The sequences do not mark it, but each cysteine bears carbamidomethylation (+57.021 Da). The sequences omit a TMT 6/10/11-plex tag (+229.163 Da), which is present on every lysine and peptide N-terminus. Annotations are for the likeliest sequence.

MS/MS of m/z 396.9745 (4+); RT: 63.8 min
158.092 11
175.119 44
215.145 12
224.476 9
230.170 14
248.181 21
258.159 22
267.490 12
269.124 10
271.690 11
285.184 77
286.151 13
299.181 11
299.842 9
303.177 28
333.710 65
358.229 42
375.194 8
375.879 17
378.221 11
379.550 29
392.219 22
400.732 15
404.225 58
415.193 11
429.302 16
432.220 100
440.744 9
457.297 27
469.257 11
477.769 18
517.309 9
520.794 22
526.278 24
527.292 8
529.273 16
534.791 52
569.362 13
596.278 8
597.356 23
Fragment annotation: y1-NH3 158.092; y1 175.119; b3^3+ 224.476; intact tag 230.170; b4^3+ 267.490; int. PGN 269.124; b2^2+ 271.690; y2-NH3 286.151; b5^3+ 299.842; y2 303.177; b4-NH3^2+ 392.219; b4^2+ 400.732; y3 404.225; int. REE 415.193; b5-NH3^2+ 440.744; b6-NH3^2+ 469.257; b6^2+ 477.769; y4 517.309; b7-NH3^2+ 526.278; b7^2+ 534.791
Putative IDs:
1. RREEPGNITQR	almost certain, 99%
Elemental formula: C62[13C]4H114N23[15N]O21
Mass error: -0.4 ppm
Share of listed intensity explained: 41%
Taxon: Homo sapiens
Precursor neutral mass: 1583.869 Da

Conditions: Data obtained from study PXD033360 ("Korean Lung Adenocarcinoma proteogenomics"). Organism of origin: Homo sapiens. Sample details: material: lung tissue; clinical group: never-smoker lung adenocarcinoma without EGFR or ALK alteration; extract: tryptic peptides, high-pH reversed-phase fraction, global proteome; fraction: 13. Digestion protease: trypsin. These are HCD spectra acquired on Q Exactive.